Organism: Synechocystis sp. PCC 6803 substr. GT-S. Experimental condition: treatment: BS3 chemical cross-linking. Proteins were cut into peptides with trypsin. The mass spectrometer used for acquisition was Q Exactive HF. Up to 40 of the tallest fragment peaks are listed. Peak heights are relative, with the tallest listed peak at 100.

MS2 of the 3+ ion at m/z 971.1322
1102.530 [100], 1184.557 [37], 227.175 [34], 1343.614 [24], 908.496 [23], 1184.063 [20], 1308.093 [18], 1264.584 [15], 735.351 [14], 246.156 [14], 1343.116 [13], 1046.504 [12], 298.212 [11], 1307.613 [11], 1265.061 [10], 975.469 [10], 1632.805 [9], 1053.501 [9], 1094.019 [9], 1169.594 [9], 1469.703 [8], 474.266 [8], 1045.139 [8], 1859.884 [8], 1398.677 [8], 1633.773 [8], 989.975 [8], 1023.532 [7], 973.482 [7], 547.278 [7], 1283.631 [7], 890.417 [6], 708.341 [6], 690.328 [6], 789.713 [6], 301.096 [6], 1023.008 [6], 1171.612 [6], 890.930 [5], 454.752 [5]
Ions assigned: y2 246.156, y4 474.266, y8 908.496, y8²⁺ 454.752, y10 1169.594, y12 1398.677, y13 1469.703, y13²⁺ 735.351, y14 1632.805, y15²⁺ 890.417, y17²⁺ 989.975, y19²⁺ 1102.530, y20²⁺ 1184.063, y22²⁺ 1307.613, y23²⁺ 1343.116, b2 227.175, b3 298.212, b6 708.341, y19-NH3²⁺ 1094.019, b6-H2O 690.328, y20²⁺ 13C 1184.557, y23²⁺ 13C 1343.614
What it could be:
1. LLASC[+57.0215]YPQAQFYANDFNPSHIVEAR	99%
Modifications: carbamidomethylation on C5; Chemical formula: C131H191N35O39S; Theoretical neutral mass: 2910.3759 Da; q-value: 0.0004; From protein: Uncharacterized protein sll1526 (sll1526, P74360); Specificity: one end was not made by the enzyme